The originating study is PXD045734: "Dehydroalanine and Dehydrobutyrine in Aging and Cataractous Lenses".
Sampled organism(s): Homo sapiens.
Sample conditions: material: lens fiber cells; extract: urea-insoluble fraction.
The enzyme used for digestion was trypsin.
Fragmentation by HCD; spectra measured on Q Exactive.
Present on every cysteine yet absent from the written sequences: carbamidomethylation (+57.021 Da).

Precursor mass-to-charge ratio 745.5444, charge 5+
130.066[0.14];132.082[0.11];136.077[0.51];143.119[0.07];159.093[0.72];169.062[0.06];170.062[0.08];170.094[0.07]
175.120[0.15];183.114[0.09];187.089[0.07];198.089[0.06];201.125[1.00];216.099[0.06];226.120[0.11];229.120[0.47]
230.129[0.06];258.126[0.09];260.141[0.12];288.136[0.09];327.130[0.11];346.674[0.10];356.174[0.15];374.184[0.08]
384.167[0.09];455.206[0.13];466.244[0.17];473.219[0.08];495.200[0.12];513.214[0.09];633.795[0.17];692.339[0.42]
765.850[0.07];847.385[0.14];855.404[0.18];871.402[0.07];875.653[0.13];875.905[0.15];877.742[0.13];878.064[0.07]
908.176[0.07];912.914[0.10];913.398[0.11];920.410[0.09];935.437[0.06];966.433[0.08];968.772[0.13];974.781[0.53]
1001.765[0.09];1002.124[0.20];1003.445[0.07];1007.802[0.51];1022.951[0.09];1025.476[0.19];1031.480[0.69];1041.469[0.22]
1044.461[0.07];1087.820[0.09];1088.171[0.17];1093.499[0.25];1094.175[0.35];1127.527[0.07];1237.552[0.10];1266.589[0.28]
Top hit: none found